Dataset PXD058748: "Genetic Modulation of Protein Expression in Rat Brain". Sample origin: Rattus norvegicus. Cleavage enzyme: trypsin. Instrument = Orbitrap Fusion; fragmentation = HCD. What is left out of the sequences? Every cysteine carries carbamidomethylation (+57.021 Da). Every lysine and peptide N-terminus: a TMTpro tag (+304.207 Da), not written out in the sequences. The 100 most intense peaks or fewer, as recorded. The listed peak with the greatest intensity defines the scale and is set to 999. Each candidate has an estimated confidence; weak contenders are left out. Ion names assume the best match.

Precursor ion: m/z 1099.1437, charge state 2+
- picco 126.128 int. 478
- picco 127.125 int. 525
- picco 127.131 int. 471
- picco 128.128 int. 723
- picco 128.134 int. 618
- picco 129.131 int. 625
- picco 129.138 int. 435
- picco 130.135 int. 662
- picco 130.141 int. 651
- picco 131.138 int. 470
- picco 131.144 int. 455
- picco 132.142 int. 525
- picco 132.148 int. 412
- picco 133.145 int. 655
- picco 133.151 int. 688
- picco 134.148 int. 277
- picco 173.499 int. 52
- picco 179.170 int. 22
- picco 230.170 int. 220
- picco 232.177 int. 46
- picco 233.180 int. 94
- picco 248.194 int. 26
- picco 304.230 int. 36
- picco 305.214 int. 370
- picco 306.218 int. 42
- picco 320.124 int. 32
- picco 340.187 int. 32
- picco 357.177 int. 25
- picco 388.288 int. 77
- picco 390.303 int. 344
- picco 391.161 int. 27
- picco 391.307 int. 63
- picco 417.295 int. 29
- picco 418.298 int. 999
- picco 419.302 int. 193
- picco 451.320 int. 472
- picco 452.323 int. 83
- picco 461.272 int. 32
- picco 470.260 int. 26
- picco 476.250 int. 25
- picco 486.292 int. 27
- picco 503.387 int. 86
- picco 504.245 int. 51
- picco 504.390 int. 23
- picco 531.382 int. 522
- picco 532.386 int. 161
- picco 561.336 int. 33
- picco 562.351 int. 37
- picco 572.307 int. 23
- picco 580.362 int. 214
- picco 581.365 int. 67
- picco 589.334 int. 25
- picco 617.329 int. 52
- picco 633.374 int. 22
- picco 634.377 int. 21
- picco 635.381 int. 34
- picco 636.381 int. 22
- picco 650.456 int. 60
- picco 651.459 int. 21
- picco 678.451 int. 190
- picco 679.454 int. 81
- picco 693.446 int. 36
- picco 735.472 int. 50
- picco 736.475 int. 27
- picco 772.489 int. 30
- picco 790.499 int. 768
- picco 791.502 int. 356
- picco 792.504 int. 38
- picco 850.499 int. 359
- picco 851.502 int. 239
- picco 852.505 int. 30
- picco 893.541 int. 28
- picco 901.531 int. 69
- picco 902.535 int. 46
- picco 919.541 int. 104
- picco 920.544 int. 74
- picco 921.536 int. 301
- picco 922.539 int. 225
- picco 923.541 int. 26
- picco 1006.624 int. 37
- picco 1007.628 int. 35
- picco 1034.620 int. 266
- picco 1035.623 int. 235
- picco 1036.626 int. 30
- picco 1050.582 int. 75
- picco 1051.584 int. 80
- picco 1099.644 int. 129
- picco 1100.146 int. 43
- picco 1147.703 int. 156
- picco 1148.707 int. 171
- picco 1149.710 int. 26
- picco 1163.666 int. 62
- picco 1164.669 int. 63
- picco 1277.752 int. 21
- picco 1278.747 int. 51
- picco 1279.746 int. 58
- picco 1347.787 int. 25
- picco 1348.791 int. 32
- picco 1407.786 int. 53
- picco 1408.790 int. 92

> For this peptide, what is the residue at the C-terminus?
Lysine, i.e. K.

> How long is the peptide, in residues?
The peptide is 14 residues long.

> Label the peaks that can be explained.
y1 = 451.320, y2 = 580.362, y3 = 693.446, y4 = 790.499, y5 = 919.541, y6 = 1050.582, y7 = 1163.666, y9 = 1347.787, b1 = 418.298, b2 = 531.382, b3 = 678.451, b4 = 735.472, b5 = 850.499, b6 = 921.536, b7 = 1034.620, b8 = 1147.703, b9 = 1278.747, b10 = 1407.786, y2-H2O = 562.351, y4-H2O = 772.489, y5-H2O = 901.531, a1 = 390.303, a2 = 503.387, a3 = 650.456, a6 = 893.541, a7 = 1006.624, int(FGD) = 320.124, int(EPL) = 340.187, int(GDAL) = 357.177, int(FGDA) = 391.161, cleaved tag = 305.214, tag reporter = 126.128, tag reporter = 127.125, tag reporter = 127.131, tag reporter = 128.128, tag reporter = 128.134, tag reporter = 129.131, tag reporter = 129.138, tag reporter = 130.135, tag reporter = 130.141, tag reporter = 131.138, tag reporter = 131.144, tag reporter = 132.142, tag reporter = 132.148, tag reporter = 133.145, tag reporter = 133.151, tag reporter = 134.148, cleaved tag isotope = 306.218, a1 isotope = 391.307, b1 isotope = 419.302, y1 isotope = 452.323, a2 isotope = 504.390, b2 isotope = 532.386, y2 isotope = 581.365, a3 isotope = 651.459, b3 isotope = 679.454, b4 isotope = 736.475, y4 isotope = 791.502, y4 2nd isotope = 792.504, b5 isotope = 851.502, b5 2nd isotope = 852.505, y5-H2O isotope = 902.535, y5 isotope = 920.544, b6 isotope = 922.539, b6 2nd isotope = 923.541, a7 isotope = 1007.628, b7 isotope = 1035.623, b7 2nd isotope = 1036.626, y6 isotope = 1051.584, b8 isotope = 1148.707, b8 2nd isotope = 1149.710, y7 isotope = 1164.669, b9 isotope = 1279.746, y9 isotope = 1348.791

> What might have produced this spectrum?
LIFGDALLMEPLEK (near certain)

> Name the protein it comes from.
1-phosphatidylinositol 4,5-bisphosphate phosphodiesterase beta-1 (Plcb1, P10687), residues 430 to 443.

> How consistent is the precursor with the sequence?
Computed m/z 1099.1435, giving +0.2 ppm error.

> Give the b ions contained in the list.
b1, b2, b3, b4, b5, b6, b7, b8, b9 and b10.

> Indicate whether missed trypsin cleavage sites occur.
Count: 0.